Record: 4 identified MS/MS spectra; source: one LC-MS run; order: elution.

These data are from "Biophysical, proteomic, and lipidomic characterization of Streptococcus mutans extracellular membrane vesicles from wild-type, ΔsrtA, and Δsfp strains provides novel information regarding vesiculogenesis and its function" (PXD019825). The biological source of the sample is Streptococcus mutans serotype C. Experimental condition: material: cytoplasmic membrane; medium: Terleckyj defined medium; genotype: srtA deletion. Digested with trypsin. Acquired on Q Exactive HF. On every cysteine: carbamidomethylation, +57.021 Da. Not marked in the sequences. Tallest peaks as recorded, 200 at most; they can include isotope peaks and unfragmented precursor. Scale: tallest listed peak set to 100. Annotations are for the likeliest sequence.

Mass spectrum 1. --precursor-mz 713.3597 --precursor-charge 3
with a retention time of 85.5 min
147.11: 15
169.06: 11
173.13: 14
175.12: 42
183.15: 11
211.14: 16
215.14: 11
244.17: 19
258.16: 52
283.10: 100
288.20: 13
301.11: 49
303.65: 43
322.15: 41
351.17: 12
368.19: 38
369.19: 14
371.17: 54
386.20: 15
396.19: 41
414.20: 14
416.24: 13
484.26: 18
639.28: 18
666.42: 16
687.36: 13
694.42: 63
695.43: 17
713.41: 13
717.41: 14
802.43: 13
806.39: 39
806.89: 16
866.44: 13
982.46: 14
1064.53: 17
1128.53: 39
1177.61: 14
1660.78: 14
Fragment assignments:
175.12: y1+
322.15: y2+
639.28: y5+
866.44: y7+
1128.53: y9+
806.39: y13++
301.11: b3+
414.20: b4+
258.16: y2-CH4SO+
1064.53: y9-CH4SO+
169.06: b2-H2O+
283.10: b3-H2O+
396.19: b4-H2O+
386.20: a4+
183.15: int. PI-CO
211.14: int. PI
371.17: int. ICP
484.26: int. LICP
806.89: y13++ 13C
First choice: EGNLICPILFDKVTTDM(ox)R (very likely, 90%)
Error: +1.2 ppm | Organism: Streptococcus mutans | Precursor neutral mass: 2137.057 Da | Order not fixed by the main ion series: E1-N3, C6-L9, F10-D11, K12-V13, T14-D16

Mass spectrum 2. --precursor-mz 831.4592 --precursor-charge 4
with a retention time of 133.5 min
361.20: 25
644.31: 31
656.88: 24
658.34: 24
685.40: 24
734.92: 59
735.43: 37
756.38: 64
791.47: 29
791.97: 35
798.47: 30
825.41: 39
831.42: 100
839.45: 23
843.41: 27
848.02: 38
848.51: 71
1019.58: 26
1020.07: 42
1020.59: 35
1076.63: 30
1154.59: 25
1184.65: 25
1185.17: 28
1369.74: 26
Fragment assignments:
798.47: y8+
656.88: y13++
685.40: y14++
734.92: y15++
791.47: y16++
848.02: y17++
1019.58: y20++
756.38: b8+
843.41: b9+
825.41: b9-H2O+
791.97: y16++ 13C
First choice: QALSDAGLSLSEIDEVILVGGSTRIPAVVDAVK (very likely, 90%)
Error: +1.4 ppm | Organism: Streptococcus mutans | Precursor neutral mass: 3321.808 Da | Order not fixed by the main ion series: Q1-L8, L10-I13, D14-V16, G21-I25, P26-K33

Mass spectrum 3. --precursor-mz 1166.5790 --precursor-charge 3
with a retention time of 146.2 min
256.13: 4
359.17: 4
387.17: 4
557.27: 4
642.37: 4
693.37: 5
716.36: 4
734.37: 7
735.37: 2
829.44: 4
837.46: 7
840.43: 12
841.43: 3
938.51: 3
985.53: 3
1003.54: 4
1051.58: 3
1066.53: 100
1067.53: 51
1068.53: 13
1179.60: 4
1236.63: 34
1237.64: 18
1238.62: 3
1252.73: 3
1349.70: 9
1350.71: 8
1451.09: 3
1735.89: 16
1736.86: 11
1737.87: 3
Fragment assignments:
693.37: y6+
840.43: y7+
1066.53: y9+
1179.60: y10+
1236.63: y11+
1349.70: y12+
1735.89: y16+
734.37: b7+
1003.54: b10+
716.36: b7-H2O+
829.44: b8-H2O+
985.53: b10-H2O+
256.13: int. GTP
359.17: int. GMLG
387.17: int. PTGM
557.27: int. PTGMLG
735.37: b7+ 13C
841.43: y7+ 13C
1067.53: y9+ 13C
1068.53: y9+ 13C2
1237.64: y11+ 13C
1350.71: y12+ 13C
First choice: LFSGTEVLGVTEEEIGTPTGMLGIPEFGTNFVR (very likely, 90%)
Error: -8.1 ppm | Organism: Streptococcus mutans | Precursor neutral mass: 3496.715 Da | Order not fixed by the main ion series: L1-V7, L8-V10, T11-T17, P18-M21, P25-E26, G28-R33

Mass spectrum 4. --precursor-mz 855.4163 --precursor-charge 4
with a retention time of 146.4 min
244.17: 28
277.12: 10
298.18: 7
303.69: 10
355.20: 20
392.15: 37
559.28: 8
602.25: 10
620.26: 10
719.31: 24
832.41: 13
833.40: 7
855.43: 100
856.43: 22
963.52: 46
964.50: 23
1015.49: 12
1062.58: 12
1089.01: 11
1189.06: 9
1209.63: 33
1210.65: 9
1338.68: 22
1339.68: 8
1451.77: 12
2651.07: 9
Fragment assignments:
244.17: y2+
963.52: y8+
1062.58: y9+
1209.63: y10+
1338.68: y11+
1451.77: y12+
1189.06: y20++
620.26: b5+
719.31: b6+
832.41: b7+
355.20: y3-H2O+
602.25: b5-H2O+
277.12: int. FE
298.18: int. PIS
392.15: int. FED
559.28: int. PISNF
833.40: b7+ 13C
1339.68: y11+ 13C
First choice: EVFEDVLPISNFTDTMELEFVGYELKEPK (very likely, 90%)
Error: -6.3 ppm | Organism: Streptococcus mutans | Precursor neutral mass: 3417.636 Da | Order not fixed by the main ion series: E1-D5, P8-I9, S10-E17, G22-E27, P28-K29